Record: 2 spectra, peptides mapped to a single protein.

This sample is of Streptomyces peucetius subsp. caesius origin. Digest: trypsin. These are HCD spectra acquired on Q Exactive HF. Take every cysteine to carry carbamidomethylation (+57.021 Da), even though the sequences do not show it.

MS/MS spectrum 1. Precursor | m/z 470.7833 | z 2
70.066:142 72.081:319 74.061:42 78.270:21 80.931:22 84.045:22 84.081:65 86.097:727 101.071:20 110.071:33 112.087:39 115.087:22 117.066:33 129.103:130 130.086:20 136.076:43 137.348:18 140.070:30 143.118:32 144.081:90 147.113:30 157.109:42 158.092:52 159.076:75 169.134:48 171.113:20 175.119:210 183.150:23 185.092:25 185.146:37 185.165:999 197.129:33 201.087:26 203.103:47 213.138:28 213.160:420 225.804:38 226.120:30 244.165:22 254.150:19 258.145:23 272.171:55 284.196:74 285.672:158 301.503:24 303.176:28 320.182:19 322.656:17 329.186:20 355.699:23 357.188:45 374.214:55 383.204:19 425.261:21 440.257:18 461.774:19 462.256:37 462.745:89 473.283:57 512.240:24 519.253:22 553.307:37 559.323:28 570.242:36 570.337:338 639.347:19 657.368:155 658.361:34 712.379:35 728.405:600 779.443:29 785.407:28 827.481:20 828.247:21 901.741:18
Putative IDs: {"LVASPVAQR": "99%"}
Explained peaks: imm. P at 70.066, imm. V at 72.081, imm. Q-NH3 at 84.045, imm. L/I at 86.097, imm. Q at 101.071, imm. R-NH3 at 112.087, int VA-CO at 143.118, y1-H2O at 157.109, y1-NH3 at 158.092, int AS at 159.076, int PV-CO at 169.134, int VA at 171.113, y1 at 175.119, int SP at 185.092, a2 at 185.165, int PV at 197.129, b2 at 213.160, int VAS at 258.145, b3 at 284.196, y5++ at 285.672, y2 at 303.176, y6-H2O++ at 320.182, y6++ at 329.186, y7-H2O++ at 355.699, y3-NH3 at 357.188, y3 at 374.214, precursor-H2O++ at 461.774, y4 at 473.283, y5-NH3 at 553.307, y5 at 570.337, y6 at 657.368, y7 at 728.405, y8 at 827.481

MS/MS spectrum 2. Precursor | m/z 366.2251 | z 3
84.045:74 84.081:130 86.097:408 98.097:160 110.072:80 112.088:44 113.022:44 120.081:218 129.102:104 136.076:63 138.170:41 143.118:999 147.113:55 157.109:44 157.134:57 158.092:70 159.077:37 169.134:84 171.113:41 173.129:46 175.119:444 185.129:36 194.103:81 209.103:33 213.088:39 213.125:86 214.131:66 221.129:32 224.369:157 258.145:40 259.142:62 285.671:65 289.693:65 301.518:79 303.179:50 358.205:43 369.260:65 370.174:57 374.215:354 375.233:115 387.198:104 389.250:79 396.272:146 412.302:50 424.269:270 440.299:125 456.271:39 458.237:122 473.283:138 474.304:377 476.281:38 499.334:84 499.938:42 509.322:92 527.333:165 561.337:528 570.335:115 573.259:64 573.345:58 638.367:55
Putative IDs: {"RLVASPVAQR": "99%"}
Explained peaks: imm. Q-NH3 at 84.045, imm. L/I at 86.097, imm. R-NH3 at 112.088, y1-H2O at 157.109, y1-NH3 at 158.092, y1 at 175.119, int VAS at 258.145, y5++ at 285.671, y2 at 303.179, b3 at 369.260, y3 at 374.215, a4 at 412.302, b4 at 440.299, y4 at 473.283, a5 at 499.334, b5-H2O at 509.322, b5 at 527.333, y5 at 570.335

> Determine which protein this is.
Methionyl-tRNA formyltransferase (fmt, A0ABY6I254).

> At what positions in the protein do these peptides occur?
RLVASPVAQR (43-52), LVASPVAQR (44-52).

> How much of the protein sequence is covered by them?
Of 314 residues, they cover 10 (3%).